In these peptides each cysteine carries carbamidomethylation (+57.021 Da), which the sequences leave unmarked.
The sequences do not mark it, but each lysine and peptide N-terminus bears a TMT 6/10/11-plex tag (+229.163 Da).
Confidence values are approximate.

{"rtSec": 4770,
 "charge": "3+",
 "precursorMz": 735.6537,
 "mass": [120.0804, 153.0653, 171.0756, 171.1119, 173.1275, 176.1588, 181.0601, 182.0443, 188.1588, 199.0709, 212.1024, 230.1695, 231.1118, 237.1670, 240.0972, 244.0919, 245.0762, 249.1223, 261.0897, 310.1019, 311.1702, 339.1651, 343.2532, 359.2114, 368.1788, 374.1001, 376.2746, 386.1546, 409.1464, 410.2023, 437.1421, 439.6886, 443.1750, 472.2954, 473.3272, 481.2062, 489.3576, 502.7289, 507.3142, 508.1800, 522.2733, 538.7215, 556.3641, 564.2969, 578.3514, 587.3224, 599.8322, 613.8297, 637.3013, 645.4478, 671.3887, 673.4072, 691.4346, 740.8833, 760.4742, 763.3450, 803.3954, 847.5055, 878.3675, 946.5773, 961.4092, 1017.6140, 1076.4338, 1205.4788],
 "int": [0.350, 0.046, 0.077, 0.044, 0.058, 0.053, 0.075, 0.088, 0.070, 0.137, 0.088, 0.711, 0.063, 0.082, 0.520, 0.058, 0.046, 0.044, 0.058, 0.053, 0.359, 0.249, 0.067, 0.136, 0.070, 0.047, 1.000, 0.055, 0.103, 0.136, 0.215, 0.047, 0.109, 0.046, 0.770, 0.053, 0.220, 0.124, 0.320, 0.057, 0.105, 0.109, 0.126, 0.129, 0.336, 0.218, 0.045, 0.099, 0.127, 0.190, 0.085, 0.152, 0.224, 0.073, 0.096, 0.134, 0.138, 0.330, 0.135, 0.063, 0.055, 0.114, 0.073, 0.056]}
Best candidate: EYDS(ph)GDT(ph)DEIIAMK
Confidence: very strong
Not ruled out: n/a
Mods: phosphorylation on S4 and phosphorylation on T7
Molecular formula: C82[13C]8H145N17[15N]2O38P2S
Precursor error: -0.5 ppm
Matched intensity: 32%
Cleavages seen: 7 of 13
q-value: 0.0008
Order not shown by the fragments: S4-I10
Ion assignments:
  230.1695 tag ion
  359.2114 b(1)
  376.2746 y(1)
  507.3142 y(2)
  522.2733 b(2)
  578.3514 y(3)
  637.3013 b(3)
  691.4346 y(4)
  763.3450 b(5)-H3PO4
  878.3675 b(6)-H3PO4

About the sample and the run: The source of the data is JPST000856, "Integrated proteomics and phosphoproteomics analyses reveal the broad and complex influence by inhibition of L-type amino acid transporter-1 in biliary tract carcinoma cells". The material is from Homo sapiens. Sample details: strain: KKU-100; material: biliary tract cancer cells; extract: IMAC phosphopeptide enrichment. Cleavage enzyme: trypsin. Tandem mass spectra were obtained on Q Exactive.